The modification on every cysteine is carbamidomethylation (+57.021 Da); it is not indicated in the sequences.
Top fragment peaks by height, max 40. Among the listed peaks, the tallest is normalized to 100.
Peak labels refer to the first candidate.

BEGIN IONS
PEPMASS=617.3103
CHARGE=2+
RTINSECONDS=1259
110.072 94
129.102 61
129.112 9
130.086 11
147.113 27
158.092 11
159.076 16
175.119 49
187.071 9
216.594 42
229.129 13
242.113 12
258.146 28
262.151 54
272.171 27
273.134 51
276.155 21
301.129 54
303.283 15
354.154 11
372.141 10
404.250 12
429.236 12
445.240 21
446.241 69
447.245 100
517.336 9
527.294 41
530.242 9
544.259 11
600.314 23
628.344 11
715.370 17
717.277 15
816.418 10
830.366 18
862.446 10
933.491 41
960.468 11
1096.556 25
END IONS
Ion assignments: 110.07 immonium H | 129.10 y1-H2O | 130.09 y1-NH3 | 147.11 y1 | 159.08 internal AS | 258.15 y2-H2O | 273.13 a2 | 276.16 y2 | 301.13 b2 | 354.15 b3-H2O | 404.25 y3 | 517.34 y4 | 544.26 b9++ | 717.28 b6 | 830.37 b7 | 862.45 y7 | 933.49 y8 | 1096.56 y9
Interpretation: HYASEEIKEK (99%)
Modifications: none
Precursor error: +1.9 ppm
Intensity explained: 47%
Cleavages seen: 7 of 9
From protein: Spectrin beta chain, non-erythrocytic 1 (SPTBN1, Q01082)
Protein positions: 1982-1991
Observed mass: 1232.606 Da
Order taken from the database: S4-E6

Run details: Origin (species): Homo sapiens. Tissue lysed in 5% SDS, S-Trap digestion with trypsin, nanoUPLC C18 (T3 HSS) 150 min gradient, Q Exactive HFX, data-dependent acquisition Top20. Sample conditions: material: brain tissue; clinical group: idiopathic Parkinson's disease. Digestion: trypsin. Fragmentation type: HCD.